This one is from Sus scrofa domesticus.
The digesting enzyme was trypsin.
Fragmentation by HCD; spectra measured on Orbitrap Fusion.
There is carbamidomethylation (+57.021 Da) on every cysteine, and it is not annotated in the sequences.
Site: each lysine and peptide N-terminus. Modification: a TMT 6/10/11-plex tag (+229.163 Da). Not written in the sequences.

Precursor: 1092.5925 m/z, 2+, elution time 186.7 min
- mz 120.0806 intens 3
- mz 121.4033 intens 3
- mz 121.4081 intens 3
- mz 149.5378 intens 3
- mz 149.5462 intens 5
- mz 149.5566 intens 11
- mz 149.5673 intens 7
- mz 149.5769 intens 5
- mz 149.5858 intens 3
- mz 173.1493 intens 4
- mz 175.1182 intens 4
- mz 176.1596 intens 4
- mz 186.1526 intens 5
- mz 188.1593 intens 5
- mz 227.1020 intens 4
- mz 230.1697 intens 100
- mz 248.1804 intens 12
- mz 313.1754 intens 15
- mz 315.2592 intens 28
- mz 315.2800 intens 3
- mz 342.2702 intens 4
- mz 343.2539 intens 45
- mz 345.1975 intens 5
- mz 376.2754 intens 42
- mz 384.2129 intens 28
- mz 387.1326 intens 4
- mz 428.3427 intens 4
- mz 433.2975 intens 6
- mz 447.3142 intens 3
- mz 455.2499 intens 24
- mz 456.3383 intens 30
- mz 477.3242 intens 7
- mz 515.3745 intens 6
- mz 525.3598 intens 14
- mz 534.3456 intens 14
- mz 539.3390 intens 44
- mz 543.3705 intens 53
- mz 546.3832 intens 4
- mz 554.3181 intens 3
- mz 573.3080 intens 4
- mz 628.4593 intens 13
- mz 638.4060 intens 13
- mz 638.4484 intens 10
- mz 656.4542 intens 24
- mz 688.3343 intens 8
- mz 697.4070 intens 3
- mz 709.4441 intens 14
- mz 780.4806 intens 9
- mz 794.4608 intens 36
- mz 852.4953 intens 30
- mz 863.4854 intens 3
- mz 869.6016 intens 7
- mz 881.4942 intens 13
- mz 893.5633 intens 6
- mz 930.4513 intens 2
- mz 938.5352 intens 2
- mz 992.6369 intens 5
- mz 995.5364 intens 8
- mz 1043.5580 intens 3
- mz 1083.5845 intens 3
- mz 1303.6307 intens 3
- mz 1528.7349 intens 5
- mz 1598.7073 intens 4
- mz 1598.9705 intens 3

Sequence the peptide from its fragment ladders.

The precursor has m/z 1092.5925 and charge 2+, which gives a neutral mass of 2183.170 Da.

We read the y series from the C-terminus, starting from water plus a proton (19.018):
y1 376.2754: +357.2576 = K(+229.16)
y2 477.3242: +101.0488 = T
y3 534.3456: +57.0214 = G
y4 697.4070: +163.0614 = Y
y5 794.4608: +97.0538 = P
y6 881.4942: +87.0334 = S
y7 995.5364: +114.0422 = N
y? 1528.7349: +533.1985 = an unassigned stretch
From the final y ion to the whole peptide (MH+): 655.44 = an unassigned stretch

Starting from a proton (1.007), the b series reads from the N-terminus:
b1 343.2539: +342.2466 = L/I with the terminal +229.16
b2 456.3383: +113.0844 = L/I
b3 543.3705: +87.0322 = S
b4 656.4542: +113.0837 = L/I

So far the sequence reads LLSL<gap 533.1985>NSPYGTK, with masses in place of the unread parts. Leu and Ile weigh the same, so both are written L.

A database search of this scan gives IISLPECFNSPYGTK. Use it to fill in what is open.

- PEC[Carbamidomethyl]F: calculated 533.194, observed 533.1985
Its calculated mass is 2183.170 Da, and the precursor gives 2183.170.

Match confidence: 99%
Peaks accounted for:
m/z 120.0806: imm F
m/z 227.1020: int. PE
m/z 230.1697: whole tag
m/z 315.2592: a1
m/z 343.2539: b1
m/z 376.2754: y1
m/z 387.1326: int. PEC
m/z 428.3427: a2
m/z 456.3383: b2
m/z 477.3242: y2
m/z 515.3745: a3
m/z 525.3598: b3-H2O
m/z 534.3456: y3
m/z 543.3705: b3
m/z 628.4593: a4
m/z 638.4484: b4-H2O
m/z 656.4542: b4
m/z 697.4070: y4
m/z 794.4608: y5
m/z 863.4854: y6-H2O
m/z 881.4942: y6
m/z 995.5364: y7
m/z 1083.5845: parent-H2O++
m/z 1528.7349: y11